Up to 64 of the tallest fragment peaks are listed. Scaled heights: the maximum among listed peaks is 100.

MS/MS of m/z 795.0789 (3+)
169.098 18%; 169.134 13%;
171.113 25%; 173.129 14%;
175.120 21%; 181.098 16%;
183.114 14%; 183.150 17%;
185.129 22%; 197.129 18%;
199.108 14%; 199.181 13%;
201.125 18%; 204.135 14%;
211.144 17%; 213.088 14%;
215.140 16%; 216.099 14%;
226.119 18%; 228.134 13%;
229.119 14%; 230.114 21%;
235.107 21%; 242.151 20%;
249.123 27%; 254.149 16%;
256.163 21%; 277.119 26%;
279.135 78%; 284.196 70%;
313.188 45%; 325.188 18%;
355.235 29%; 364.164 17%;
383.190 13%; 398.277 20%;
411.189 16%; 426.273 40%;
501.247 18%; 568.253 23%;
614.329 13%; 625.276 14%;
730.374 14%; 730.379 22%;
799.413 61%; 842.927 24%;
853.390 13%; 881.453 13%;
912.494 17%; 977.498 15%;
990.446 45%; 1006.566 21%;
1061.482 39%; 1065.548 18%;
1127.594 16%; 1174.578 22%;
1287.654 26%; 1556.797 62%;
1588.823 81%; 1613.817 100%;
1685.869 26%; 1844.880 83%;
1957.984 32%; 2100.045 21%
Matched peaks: no ion series assigned
Top hit: unknown

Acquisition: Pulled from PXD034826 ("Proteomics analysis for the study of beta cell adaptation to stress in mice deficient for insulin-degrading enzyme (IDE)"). Sample species: Mus musculus. The sample: strain: NOD; material: pancreatic islets. Enzyme used for proteolysis: trypsin. Source instrument: timsTOF. Note that fragments of known charge are reported as if singly charged.